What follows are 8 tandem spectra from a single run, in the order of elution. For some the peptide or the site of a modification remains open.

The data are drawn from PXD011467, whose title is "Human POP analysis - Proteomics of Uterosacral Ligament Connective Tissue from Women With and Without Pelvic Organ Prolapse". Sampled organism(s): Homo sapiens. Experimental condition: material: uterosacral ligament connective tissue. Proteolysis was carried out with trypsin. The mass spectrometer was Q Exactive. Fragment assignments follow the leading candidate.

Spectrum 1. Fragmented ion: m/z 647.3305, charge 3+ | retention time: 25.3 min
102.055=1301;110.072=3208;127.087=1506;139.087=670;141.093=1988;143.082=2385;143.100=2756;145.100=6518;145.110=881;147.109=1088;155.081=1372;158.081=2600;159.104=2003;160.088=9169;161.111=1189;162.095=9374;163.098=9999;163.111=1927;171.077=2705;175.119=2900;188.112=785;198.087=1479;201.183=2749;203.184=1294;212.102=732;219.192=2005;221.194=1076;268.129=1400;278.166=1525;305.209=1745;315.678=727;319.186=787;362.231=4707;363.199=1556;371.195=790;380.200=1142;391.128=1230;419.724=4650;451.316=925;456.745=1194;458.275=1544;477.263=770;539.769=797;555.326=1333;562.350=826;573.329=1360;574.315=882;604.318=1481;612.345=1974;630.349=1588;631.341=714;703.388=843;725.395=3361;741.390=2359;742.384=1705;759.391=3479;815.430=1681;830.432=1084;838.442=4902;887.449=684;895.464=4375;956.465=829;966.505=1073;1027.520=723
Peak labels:
* 838.442 = y8
* 362.231 = b1
* 419.724 = y8 2+
* 895.464 = y9
* 759.391 = b5
* 725.395 = y7
* 175.119 = y1
* 741.390 = b5-H2O
* 612.345 = y6
* 630.349 = b4
* 363.199 = y7 2+
* 458.275 = y4
* 278.166 = y5 2+
* 268.129 = internal P[Oxidation]GP
* 573.329 = b3
* 555.326 = y5
* 102.055 = imm. E
* 830.432 = b6
* 966.505 = y10
* 956.465 = b8-H2O
* 1027.520 = b9-H2O
* 887.449 = b7
Best hit: [iTRAQ8plex]-GPNGEAGSAGP[Oxidation]P[Oxidation]GPP[Oxidation]GLR - 75%

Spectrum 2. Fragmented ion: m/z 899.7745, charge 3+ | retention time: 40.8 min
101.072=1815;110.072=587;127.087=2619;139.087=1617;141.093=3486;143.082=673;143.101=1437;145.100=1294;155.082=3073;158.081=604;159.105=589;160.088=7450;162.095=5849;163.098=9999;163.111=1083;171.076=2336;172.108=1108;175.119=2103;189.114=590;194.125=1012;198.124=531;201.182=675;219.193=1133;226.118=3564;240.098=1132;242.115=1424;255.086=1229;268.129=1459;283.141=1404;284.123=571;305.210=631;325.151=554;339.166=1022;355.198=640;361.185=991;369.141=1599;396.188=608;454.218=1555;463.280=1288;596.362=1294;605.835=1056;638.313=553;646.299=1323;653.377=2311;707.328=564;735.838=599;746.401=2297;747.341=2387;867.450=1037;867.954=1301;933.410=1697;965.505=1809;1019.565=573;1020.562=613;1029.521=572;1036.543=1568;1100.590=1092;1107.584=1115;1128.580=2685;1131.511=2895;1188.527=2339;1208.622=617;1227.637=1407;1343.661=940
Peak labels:
* 1131.511 = y11
* 1128.580 = b9
* 747.341 = y7
* 1188.527 = y12
* 746.401 = b5
* 175.119 = y1
* 101.072 = imm. Q
* 933.410 = y9
* 1227.637 = b10
* 283.141 = internal GPQ
* 646.299 = y6
* 463.280 = b2
* 1100.590 = a9
* 361.185 = y3
* 735.838 = y15 2+
* 1029.521 = b8
* 284.123 = internal GP[Oxidation]P[Oxidation]
* 707.328 = y14 2+
Best hit: [iTRAQ8plex]-TGP[Oxidation]P[Oxidation]GP[Oxidation]P[Oxidation]GVVGPQGPTGETGPMGER - 75%

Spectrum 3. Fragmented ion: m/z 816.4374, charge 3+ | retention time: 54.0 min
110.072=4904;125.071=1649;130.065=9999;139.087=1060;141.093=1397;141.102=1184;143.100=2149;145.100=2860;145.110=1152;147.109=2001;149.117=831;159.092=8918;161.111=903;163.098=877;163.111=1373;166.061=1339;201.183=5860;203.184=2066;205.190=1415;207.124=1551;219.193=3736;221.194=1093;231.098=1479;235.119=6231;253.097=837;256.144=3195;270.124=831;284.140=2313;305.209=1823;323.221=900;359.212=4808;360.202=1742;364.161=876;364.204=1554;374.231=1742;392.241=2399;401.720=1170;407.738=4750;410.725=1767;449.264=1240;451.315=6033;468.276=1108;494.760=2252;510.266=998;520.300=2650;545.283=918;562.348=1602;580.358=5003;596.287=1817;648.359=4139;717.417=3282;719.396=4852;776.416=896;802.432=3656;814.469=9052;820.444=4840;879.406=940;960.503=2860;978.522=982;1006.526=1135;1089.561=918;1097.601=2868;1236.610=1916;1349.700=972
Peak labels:
* 814.469 = y4
* 159.092 = imm. W
* 235.119 = internal PH
* 451.315 = y1
* 580.358 = y2
* 110.072 = imm. H
* 719.396 = b5
* 820.444 = b6
* 359.212 = y3 2+
* 407.738 = y4 2+
* 648.359 = b4
* 802.432 = b6-H2O
* 717.417 = y3
* 256.144 = internal PW-CO
* 1097.601 = y6
* 520.300 = b3
* 392.241 = b1
* 284.140 = internal PW
* 1236.610 = b9
* 305.209 = cleaved tag
* 562.348 = y2-H2O
* 207.124 = internal PH-CO
* 231.098 = internal TE
* 449.264 = b2
* 1006.526 = b7
* 978.522 = a7
* 1349.700 = b10
* 1089.561 = b8-H2O
* 364.161 = internal PHE
Best hit: [iTRAQ8plex]-SGAQATWTELPWPHEK[iTRAQ8plex] picked at isotope +1 - 99%
Molecular formula: C98[13C]14H168N28[15N]2O31; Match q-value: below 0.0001; Order not fixed by the main ion series: T8-E9, P11-W12

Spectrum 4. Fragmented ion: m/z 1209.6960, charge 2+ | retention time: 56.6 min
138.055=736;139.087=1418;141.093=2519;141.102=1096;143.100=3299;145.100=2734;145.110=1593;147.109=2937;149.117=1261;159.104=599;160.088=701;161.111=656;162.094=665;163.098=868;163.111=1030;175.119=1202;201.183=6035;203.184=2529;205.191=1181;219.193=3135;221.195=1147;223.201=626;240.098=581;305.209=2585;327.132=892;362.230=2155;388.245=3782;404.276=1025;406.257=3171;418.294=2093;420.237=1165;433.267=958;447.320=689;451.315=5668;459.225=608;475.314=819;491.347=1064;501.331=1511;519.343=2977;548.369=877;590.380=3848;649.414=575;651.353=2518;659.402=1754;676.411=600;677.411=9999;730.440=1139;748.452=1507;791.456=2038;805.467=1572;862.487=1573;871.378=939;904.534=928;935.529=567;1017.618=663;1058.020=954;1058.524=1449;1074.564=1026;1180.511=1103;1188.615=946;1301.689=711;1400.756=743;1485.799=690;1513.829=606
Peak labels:
* 677.411 = b4
* 451.315 = y1
* 590.380 = b3
* 406.257 = b1
* 519.343 = b2
* 305.209 = cleaved tag
* 791.456 = y4
* 659.402 = b4-H2O
* 862.487 = b7
* 805.467 = b6
* 501.331 = b2-H2O
* 748.452 = b5
* 730.440 = b5-H2O
* 491.347 = a2
* 1074.564 = b9
* 1188.615 = b10
* 904.534 = y5
* 1400.756 = b12
* 1301.689 = b11
* 1017.618 = y6
* 1513.829 = b13
* 649.414 = a4
Best hit: [iTRAQ8plex]-TLASAGGPDNLVLLNPEK[iTRAQ8plex] picked at isotope +1 - 99%
Molecular formula: C93[13C]14H181N27[15N]2O33; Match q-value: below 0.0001; Order not fixed by the main ion series: P8-D9, N15-E17

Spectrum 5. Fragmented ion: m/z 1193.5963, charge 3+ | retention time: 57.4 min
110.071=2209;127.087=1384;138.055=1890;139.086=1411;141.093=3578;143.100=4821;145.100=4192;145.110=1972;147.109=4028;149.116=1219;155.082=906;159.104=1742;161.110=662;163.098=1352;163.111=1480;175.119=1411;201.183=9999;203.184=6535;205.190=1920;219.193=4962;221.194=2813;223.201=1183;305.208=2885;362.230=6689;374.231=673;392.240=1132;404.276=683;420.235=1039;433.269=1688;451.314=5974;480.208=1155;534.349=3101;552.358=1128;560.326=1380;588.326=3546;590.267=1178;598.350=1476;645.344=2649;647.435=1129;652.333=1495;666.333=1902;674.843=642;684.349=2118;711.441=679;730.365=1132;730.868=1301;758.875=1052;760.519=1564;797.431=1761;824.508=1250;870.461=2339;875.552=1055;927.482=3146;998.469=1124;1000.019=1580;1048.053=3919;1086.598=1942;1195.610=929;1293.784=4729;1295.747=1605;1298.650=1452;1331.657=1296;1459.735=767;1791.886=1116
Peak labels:
* 362.230 = b1
* 451.314 = y1
* 588.326 = b3
* 927.482 = b7
* 534.349 = y2-CH4SO
* 645.344 = b4
* 870.461 = b6
* 110.071 = imm. H
* 666.333 = b11 2+
* 760.519 = y4-CH4SO
* 598.350 = y2
* 560.326 = a3
* 730.868 = b12 2+ M+1
* 1331.657 = b11
* 824.508 = y4
* 590.267 = internal PP[Oxidation]GHQG
* 480.208 = internal PP[Oxidation]GPD
* 730.365 = b12 2+
* 647.435 = y3-CH4SO
* 998.469 = b18 2+
* 875.552 = y5-CH4SO
* 758.875 = b13 2+
* 1459.735 = b12
* 711.441 = y3
Best hit: [iTRAQ8plex]-GPEGPQGPP[Oxidation]GHQGPP[Oxidation]GPDEC[Carbamidomethyl]EILDIIM[Oxidation]K[iTRAQ8plex] - 30%

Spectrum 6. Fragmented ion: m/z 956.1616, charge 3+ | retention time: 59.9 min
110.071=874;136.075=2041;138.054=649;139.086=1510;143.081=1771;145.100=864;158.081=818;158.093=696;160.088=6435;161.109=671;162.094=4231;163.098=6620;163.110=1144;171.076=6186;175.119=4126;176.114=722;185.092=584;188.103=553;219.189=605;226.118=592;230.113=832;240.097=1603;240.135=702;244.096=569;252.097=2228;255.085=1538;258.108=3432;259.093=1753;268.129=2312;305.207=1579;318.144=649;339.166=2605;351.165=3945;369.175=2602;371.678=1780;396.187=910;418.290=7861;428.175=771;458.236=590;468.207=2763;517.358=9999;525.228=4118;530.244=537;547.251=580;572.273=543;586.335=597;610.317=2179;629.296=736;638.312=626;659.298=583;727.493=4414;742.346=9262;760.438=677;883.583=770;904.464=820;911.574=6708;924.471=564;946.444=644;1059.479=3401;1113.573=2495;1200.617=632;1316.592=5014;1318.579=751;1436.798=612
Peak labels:
* 517.358 = b2
* 742.346 = y7
* 418.290 = b1
* 1316.592 = y13
* 727.493 = b4
* 175.119 = y1
* 525.228 = internal P[Oxidation]GP[Oxidation]P[Oxidation]GA
* 258.108 = internal GAE
* 1059.479 = y10
* 268.129 = internal P[Oxidation]GP
* 371.678 = y7 2+
* 240.097 = internal GAE-H2O
* 396.187 = internal P[Oxidation]GPQ
* 428.175 = internal P[Oxidation]GAEG
* 629.296 = y6
* 158.093 = y1-NH3
* 318.144 = internal P[Oxidation]GF
* 946.444 = y9
* 572.273 = y5
* 530.244 = y10 2+
Best hit: [iTRAQ8plex]-IVPLP[Oxidation]GP[Oxidation]P[Oxidation]GAEGLP[Oxidation]GSP[Oxidation]GFP[Oxidation]GPQGDR - 35%

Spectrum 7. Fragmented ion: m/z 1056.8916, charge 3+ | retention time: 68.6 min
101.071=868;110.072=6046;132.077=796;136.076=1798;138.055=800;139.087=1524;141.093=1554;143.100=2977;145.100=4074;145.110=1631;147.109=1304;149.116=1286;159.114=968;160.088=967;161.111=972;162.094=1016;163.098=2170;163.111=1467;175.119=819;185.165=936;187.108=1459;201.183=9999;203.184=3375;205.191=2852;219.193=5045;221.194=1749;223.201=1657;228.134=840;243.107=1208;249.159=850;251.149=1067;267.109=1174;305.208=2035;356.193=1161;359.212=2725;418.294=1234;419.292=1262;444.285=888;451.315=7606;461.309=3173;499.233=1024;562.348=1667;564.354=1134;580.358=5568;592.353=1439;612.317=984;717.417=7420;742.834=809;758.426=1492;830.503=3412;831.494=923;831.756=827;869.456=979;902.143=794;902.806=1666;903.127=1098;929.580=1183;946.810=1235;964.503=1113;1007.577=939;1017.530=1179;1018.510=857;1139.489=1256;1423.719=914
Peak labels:
* 451.315 = y1
* 717.417 = y3
* 110.072 = imm. H
* 580.358 = y2
* 830.503 = y4
* 461.309 = b1
* 359.212 = y3 2+
* 136.076 = imm. Y
* 562.348 = y2-H2O
* 592.353 = b2
* 929.580 = y5
* 356.193 = internal LNQ
* 564.354 = a2
* 101.071 = imm. Q
Best hit: [iTRAQ8plex]-RMPCAEDYLSVVLNQLCVLHEK[iTRAQ8plex] - 90%
Molecular formula: C125[13C]14H230N36[15N]2O39S3; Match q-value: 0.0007; Order not fixed by the main ion series: P3-C17

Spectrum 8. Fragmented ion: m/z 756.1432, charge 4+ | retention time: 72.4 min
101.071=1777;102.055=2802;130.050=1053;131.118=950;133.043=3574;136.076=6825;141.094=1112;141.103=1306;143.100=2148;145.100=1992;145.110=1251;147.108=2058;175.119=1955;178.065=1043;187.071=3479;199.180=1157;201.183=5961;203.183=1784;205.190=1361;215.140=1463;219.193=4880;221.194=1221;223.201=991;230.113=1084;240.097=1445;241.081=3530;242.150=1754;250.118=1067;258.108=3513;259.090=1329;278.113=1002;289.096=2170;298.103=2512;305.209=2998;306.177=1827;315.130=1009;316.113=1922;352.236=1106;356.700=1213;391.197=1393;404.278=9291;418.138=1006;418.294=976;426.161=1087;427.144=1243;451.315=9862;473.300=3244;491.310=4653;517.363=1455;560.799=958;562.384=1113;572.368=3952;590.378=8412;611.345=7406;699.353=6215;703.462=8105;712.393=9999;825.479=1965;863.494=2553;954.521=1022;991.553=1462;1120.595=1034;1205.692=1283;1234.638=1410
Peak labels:
* 712.393 = y3
* 451.315 = y1
* 404.278 = b1
* 590.378 = b3
* 703.462 = b4
* 611.345 = y2
* 136.076 = imm. Y
* 699.353 = y9 2+
* 491.310 = b2
* 572.368 = b3-H2O
* 133.043 = imm. C(cam)
* 241.081 = internal EE-H2O
* 258.108 = internal QE
* 187.071 = internal EG
* 473.300 = b2-H2O
* 305.209 = cleaved tag
* 102.055 = imm. E
* 863.494 = b5
* 298.103 = internal EGE-H2O
* 289.096 = internal C[Carbamidomethyl]Q
* 825.479 = y4
* 316.113 = internal EGE
* 306.177 = y2 2+
* 101.071 = imm. Q
* 242.150 = internal IQ
* 215.140 = internal IT
* 991.553 = b6
* 240.097 = internal QE-H2O
* 1234.638 = b8
* 391.197 = internal NYL
* 259.090 = internal EE
* 356.700 = y3 2+
* 562.384 = a3
* 230.113 = internal QE-CO
* 250.118 = internal NY-CO
* 1120.595 = b7
* 954.521 = y5
* 315.130 = internal QEG
* 418.138 = internal C[Carbamidomethyl]QE
* 278.113 = internal NY
Best hit: [iTRAQ8plex]-VSVLC[Carbamidomethyl]QENYLIQEGEEITC[Carbamidomethyl]K[iTRAQ8plex] picked at isotope +1 - 90% / [iTRAQ8plex]-VSVLC[Carbamidomethyl]QENYLIQ[Deamidated]EGEEITC[Carbamidomethyl]K[iTRAQ8plex] - 5%
The extra dalton could be deamidation or an isotope peak.
Molecular formula: C116[13C]14H214N32[15N]2O43S2; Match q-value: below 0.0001; Order not fixed by the main ion series: Y9-I11, Q12-E15